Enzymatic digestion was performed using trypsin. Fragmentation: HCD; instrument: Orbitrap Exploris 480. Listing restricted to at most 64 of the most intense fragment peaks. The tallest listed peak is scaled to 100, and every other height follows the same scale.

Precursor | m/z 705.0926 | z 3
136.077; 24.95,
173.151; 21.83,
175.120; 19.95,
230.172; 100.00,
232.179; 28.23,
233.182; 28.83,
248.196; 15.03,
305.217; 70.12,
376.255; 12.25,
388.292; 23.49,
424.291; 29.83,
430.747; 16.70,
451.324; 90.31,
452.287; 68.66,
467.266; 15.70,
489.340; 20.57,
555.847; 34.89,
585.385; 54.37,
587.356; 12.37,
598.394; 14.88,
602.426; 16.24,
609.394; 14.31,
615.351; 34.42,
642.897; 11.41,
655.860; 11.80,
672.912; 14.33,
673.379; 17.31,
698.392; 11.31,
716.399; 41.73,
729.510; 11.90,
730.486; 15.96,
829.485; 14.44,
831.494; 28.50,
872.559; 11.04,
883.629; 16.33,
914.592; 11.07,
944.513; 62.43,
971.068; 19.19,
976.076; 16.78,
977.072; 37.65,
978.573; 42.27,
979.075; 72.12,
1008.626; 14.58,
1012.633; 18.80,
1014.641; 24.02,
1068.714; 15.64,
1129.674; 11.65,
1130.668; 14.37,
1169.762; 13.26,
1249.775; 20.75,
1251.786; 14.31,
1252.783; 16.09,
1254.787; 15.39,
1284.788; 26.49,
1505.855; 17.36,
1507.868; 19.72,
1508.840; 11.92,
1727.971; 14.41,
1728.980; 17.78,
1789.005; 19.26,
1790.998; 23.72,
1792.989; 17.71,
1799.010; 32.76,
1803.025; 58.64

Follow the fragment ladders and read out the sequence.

The uncharged mass of the precursor at m/z 705.0926 (3+) is 2112.256 Da.

y ladder from the C-terminus, baseline water + proton = 19.018:
y1 451.324: +432.306 = K(+304.21)
y2 883.629: +432.305 = K(+304.21)
y4 1068.714: +185.085 = possibly A + N, or G + Q (order not shown)
y5 1169.762: +101.048 = T
y6 1284.788: +115.026 = D
The gap from the last y ion to the whole peptide (MH+) is 828.48, which corresponds to a gap of unknown composition

From the N-terminus, the b series, with one proton (1.007) as its origin:
b1 452.287: +451.280 = F with the terminal +304.21
b2 615.351: +163.064 = Y
b3 716.399: +101.048 = T
b4 829.485: +113.086 = L/I
b5 944.513: +115.028 = D

Together the steps give (tmtpro)-FYTLDT[185.085]K(tmtpro)K(tmtpro), with each open stretch written as its mass. L = Leu or Ile.

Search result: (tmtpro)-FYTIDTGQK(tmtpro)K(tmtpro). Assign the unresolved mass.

Gap 185.085 -> GQ (185.080)
Its calculated mass is 2112.240 Da, and the precursor gives 2112.256.

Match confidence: almost certain, 99%
Annotation: 451.324 y1+; 305.217 cleaved tag; 452.287 b1+; 944.513 b5+; 585.385 y5++; 716.399 b3+; 615.351 b2+; 424.291 a1+; 831.494 y9++; 1284.788 y6+; 136.077 immonium Y; 883.629 y2+; 1068.714 y4+; 829.485 b4+; 1169.762 y5+; 587.356 a2+; 642.897 y6++; 698.392 b3-H2O+